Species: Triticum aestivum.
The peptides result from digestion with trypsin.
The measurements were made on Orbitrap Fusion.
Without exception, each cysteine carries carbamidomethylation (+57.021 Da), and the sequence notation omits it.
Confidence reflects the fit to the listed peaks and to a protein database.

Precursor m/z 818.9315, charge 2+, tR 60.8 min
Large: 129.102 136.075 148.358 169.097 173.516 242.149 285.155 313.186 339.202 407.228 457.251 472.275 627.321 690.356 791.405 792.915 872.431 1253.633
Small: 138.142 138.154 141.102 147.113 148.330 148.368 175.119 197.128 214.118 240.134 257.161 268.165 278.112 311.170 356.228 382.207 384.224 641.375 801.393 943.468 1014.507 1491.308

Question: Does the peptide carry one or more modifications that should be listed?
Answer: No.

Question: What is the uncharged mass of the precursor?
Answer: 1635.848 Da, which is the difference m/z − 1.00728 multiplied by 2.

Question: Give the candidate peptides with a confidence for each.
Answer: AAVAAPAAAAAEEAPVEK
Estimated confidence: very strong

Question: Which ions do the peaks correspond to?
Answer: {"129.102": "y1-H2O+", "147.113": "y1+", "214.118": "AAA internal", "240.134": "AAP internal", "242.149": "b3+", "268.165": "APV internal", "285.155": "AAAA internal", "311.170": "AAPA internal", "313.186": "b4+", "339.202": "VAAP internal", "356.228": "a5+", "382.207": "PAAAA internal", "384.224": "b5+", "472.275": "y4+", "627.321": "y13++", "801.393": "y7+", "872.431": "y8+", "943.468": "y9+", "1014.507": "y10+", "1253.633": "y13+"}

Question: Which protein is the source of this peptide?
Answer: 50S ribosomal protein L12, chloroplastic (CFC21_035676, A0A9R1JN01), residues 89 to 106 (not unique: other genes encoding it, 1).

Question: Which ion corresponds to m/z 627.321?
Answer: mz=627.321; ion=y13++; description=the last 13 residues (PAAAAAEEAPVEK), charge 2+

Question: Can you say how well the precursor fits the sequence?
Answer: m/z calculated: 818.9307. Resulting error: +1.0 ppm.

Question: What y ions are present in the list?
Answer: y1, y4, y7, y8, y9, y10 and y13.